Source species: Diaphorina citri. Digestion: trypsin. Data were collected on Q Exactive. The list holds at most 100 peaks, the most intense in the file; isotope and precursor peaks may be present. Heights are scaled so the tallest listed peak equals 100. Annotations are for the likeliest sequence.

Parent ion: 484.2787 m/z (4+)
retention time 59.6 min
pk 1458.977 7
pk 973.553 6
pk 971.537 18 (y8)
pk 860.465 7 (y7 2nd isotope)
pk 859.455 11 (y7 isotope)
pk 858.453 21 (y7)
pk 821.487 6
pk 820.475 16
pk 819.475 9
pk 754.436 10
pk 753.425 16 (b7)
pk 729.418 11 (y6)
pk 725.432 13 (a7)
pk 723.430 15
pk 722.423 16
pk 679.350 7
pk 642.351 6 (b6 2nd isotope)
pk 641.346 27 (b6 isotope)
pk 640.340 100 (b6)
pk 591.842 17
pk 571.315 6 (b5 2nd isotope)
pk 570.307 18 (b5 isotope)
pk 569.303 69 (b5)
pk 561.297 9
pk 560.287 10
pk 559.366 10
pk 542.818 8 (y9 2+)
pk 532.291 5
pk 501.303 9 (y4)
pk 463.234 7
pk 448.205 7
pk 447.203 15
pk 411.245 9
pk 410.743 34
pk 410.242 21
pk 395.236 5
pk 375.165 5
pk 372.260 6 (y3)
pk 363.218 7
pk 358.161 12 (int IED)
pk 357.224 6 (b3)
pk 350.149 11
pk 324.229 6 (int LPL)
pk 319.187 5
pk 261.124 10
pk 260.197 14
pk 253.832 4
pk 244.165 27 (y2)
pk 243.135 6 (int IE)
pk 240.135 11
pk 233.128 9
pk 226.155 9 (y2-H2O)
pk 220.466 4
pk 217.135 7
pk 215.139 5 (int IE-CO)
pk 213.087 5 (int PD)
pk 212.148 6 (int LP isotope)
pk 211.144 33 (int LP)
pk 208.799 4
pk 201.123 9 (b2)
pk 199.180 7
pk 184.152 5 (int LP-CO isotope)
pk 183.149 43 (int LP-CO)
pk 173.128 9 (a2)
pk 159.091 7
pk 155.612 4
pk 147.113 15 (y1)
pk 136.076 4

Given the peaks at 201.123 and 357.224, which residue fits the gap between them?
The residue mass of arginine (R) is 156.101, which matches the gap of 156.101.

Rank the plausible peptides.
1) SLRPDALPLIEDLEKPK | 0.99

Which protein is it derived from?
LOW QUALITY PROTEIN: titin (LOC103524768, A0A3Q0IN52), residues 2742 to 2758.

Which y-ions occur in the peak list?
y1, y2, y3, y4, y6, y7, y8 and y9.

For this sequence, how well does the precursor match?
Compared with the calculated m/z (484.2794), the error amounts to -1.4 ppm.

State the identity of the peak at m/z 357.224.
m/z 357.224 is b3: the first 3 residues (SLR), charge 1+.